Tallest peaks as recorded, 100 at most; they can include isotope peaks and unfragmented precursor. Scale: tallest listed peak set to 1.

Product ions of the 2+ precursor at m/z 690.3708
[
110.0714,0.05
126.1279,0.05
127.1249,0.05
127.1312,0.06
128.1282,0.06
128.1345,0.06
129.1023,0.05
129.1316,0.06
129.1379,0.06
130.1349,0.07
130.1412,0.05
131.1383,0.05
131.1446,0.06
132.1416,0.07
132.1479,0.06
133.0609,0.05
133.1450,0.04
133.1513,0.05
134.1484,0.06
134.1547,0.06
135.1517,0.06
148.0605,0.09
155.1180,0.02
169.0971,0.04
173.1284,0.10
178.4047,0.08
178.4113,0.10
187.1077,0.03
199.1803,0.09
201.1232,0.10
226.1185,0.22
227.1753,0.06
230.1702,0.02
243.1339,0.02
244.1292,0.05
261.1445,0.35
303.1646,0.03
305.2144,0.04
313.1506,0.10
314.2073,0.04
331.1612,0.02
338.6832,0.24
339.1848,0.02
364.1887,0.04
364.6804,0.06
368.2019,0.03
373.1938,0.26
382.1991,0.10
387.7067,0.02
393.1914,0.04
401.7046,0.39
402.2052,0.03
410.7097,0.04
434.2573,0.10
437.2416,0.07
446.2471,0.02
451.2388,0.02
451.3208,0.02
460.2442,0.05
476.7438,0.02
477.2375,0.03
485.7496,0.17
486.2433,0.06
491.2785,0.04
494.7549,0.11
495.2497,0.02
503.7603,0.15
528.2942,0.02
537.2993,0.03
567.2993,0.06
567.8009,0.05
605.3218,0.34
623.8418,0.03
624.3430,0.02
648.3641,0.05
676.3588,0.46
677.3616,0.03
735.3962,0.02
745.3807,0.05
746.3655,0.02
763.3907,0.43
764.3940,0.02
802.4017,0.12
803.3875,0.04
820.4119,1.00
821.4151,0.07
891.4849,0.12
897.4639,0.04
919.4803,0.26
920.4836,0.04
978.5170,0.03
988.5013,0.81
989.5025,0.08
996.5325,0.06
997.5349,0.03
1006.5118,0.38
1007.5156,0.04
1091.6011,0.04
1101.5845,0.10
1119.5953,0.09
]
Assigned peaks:
- 148.0605: y1+ +E
- 261.1445: y2+ +L
- 434.2573: b1+ +(+304.21)-E
- 491.2785: b2+ +G
- 605.3218: b3+ +N
- 676.3588: b4+ +A
- 763.3907: b5+ +S
- 820.4119: b6+ +G
- 919.4803: b7+ +V
- 1006.5118: b8+ +S
- 1119.5953: b9+ +L
- 243.1339: y2-H2O+
- 745.3807: b5-H2O+
- 746.3655: b5-NH3+
- 802.4017: b6-H2O+
- 803.3875: b6-NH3+
- 988.5013: b8-H2O+
- 1101.5845: b9-H2O+
- 648.3641: a4+
- 735.3962: a5+
- 891.4849: a7+
- 978.5170: a8+
- 1091.6011: a9+
- 169.0971: int VS-H2O
- 173.1284: int SL-CO
- 187.1077: int VS
- 199.1803: int LL-CO
- 201.1232: int SL
- 226.1185: int SGV-H2O
- 227.1753: int LL
- 244.1292: int SGV
- 314.2073: int SLL
- 331.1612: int SGVS
- 305.2144: cleaved tag
- 126.1279: reporter
- 127.1249: reporter
- 127.1312: reporter
- 128.1282: reporter
- 128.1345: reporter
- 129.1316: reporter
- 129.1379: reporter
- 130.1349: reporter
- 130.1412: reporter
- 131.1383: reporter
- 131.1446: reporter
- 132.1416: reporter
- 132.1479: reporter
- 133.1450: reporter
- 133.1513: reporter
- 134.1484: reporter
- 134.1547: reporter
- 135.1517: reporter
- 677.3616: b4+ isotope
- 764.3940: b5+ isotope
- 821.4151: b6+ isotope
- 920.4836: b7+ isotope
- 989.5025: b8-H2O+ isotope
- 1007.5156: b8+ isotope
Likeliest peptide: (+304.21)-EGNASGVSLLE - 0.99
Formula: C52[13C]7H99N13[15N]2O22
Precursor mass error: +0.4 ppm
Explained intensity: 71%
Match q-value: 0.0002
Observed mass: 1378.727 Da
Specificity: one end was not made by the enzyme
Residues the ladder does not order: none

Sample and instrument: organism=Homo sapiens. Conditions of this sample: strain: HCT116; material: cell lysate; extract: soluble fraction after 48-58 °C heat gradient; multiplexed treatments: water control, O-acetyl-ADP-ribose, ADP-ribose, nicotinamide, NAD, AMP (1 mM each). The sample was digested using trypsin. The peptide ions were fragmented by HCD; the mass spectrometer was Orbitrap Fusion Lumos.